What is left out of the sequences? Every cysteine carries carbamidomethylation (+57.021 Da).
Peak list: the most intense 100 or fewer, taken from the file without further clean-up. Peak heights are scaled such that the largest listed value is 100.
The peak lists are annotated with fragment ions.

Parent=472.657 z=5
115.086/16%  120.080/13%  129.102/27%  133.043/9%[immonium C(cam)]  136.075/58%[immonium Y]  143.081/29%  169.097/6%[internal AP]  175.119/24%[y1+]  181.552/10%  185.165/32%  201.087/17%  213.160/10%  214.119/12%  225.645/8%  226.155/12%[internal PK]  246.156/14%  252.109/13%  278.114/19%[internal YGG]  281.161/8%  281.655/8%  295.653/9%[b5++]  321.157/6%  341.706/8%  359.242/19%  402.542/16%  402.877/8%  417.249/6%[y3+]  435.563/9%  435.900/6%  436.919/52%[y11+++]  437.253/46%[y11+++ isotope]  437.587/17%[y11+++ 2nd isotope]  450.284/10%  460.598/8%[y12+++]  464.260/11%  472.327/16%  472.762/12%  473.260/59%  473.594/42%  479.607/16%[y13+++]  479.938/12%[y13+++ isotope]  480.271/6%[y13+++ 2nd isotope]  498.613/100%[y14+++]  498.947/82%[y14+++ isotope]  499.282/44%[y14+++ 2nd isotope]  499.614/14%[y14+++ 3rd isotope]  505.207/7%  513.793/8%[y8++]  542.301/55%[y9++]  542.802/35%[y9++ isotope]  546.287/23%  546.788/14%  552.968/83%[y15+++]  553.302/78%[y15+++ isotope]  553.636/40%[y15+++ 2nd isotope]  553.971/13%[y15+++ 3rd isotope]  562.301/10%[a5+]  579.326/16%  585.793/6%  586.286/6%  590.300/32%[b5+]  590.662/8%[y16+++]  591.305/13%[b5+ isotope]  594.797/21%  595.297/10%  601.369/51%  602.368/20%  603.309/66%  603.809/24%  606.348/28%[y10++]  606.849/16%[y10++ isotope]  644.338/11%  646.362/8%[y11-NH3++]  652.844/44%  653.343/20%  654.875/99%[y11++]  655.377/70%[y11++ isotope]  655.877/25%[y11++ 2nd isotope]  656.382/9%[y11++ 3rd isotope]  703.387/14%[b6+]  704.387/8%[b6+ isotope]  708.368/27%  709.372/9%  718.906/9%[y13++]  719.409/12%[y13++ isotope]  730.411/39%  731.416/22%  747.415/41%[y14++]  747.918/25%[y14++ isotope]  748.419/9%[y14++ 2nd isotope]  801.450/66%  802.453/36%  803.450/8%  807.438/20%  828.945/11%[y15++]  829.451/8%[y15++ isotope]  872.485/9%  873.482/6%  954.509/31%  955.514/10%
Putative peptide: LKSTCIYGGAPKGPQIRDLER (99%)
Formula: C102H171N31O31S | Backbone bonds with an ion: 11 of 20 | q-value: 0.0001 | Residues the ladder does not order: L1-C5, P14-D18, L19-E20
Probably mixed in: AAAEELLAR, charge 2, m/z 472.26; its peaks: 143.08 = b2+; 214.12 = b3+; 246.16 = y2+; 359.24 = y3+; 472.33 = y4+; 601.37 = y5+; 730.41 = y6+; 801.45 = y7+; 872.49 = y8+

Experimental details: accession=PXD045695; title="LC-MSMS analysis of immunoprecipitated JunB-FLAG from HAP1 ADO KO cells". The sample was obtained from Homo sapiens. Sample details: strain: HAP1; material: cells; genotype: ADO knockout, transfected with JUNB-FLAG plasmid; health: chronic myelogenous leukemia derived cell line; treatment: non-targeting control siRNA; dose: 25 nM siRNA; medium: IMDM; extract: JUNB-FLAG immunoprecipitation (Flag-Trap), Arg-C digest. Which instrument and fragmentation? Orbitrap Eclipse and HCD.